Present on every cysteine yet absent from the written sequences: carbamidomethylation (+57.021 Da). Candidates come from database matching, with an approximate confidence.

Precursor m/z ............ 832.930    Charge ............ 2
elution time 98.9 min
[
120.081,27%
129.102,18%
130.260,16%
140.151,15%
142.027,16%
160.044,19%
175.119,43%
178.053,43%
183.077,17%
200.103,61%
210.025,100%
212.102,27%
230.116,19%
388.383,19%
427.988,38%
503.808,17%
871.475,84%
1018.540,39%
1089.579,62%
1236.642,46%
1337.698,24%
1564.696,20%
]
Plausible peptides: {"AQQTFAFGGNIQQVR": "99%"}
Modified residues: none
Explained intensity: 58%
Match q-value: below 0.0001
Source protein: G domain-containing protein (LtaPh_2310100, A0A640KI82)
Protein positions: 250-264
Organism: Leishmania tarentolae
Measured neutral mass: 1663.845 Da
Peak labels: 871.475 y8 | 1089.579 y10 | 200.103 b2 | 1236.642 y11 | 175.119 y1 | 1018.540 y9 | 212.102 int. QT-18 | 120.081 Imm-F | 1337.698 y12 | 230.116 int. QT | 183.077 b2-17

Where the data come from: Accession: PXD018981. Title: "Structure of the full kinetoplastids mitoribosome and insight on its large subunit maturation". Species listed for the study: Leishmania tarentolae and Trypanosoma cruzi cruzi. Digestion enzyme: trypsin. Fragment spectra were generated by HCD and measured on Q Exactive.